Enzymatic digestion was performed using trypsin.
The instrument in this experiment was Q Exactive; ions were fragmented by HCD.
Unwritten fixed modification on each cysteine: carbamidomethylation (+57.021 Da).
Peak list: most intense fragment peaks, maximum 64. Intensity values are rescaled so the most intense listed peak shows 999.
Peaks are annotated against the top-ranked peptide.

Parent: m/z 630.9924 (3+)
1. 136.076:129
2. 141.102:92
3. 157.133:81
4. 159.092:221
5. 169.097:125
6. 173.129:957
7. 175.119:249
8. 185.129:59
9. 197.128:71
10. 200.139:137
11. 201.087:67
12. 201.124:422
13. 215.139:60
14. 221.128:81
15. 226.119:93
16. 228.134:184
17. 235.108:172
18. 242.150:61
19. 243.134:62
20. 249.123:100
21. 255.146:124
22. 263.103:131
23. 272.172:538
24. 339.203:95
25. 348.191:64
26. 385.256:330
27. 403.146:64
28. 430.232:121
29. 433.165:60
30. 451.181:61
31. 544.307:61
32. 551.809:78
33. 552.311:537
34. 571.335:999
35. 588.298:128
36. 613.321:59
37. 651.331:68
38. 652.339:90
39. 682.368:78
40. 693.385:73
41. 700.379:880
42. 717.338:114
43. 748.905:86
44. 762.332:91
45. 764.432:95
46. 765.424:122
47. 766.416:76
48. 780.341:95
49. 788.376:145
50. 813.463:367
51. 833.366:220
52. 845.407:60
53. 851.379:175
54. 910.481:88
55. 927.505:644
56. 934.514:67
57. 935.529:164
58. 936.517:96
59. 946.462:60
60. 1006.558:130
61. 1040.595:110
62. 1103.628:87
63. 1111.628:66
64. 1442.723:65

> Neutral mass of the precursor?
1889.955 Da, the result of (m/z minus 1.00728) times 3.

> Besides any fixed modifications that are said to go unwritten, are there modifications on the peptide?
No reportable modification.

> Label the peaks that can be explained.
y1+	175.119
y2+	272.172
y3+	385.256
y4+	571.335
y5+	700.379
y6+	813.463
y7+	927.505
y8+	1040.595
y9+	1111.628
y12+	1442.723
b2+	201.124
b3+	348.191
b7+	780.341
b8+	851.379
y2-NH3+	255.146
y5-H2O+	682.368
y7-NH3+	910.481
b7-H2O+	762.332
b8-H2O+	833.366
a2+	173.129
AI-CO internal	157.133
AI internal	185.129
IN-CO internal	200.139
EA internal	201.087
LE-CO internal	215.139
FT-CO internal	221.128
IN internal	228.134
LE internal	243.134
FT internal	249.123
SDEA internal	403.146
FTSD internal	451.181
imm W	159.092

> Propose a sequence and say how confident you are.
  TVFTSDEAINLEWLPR | 99%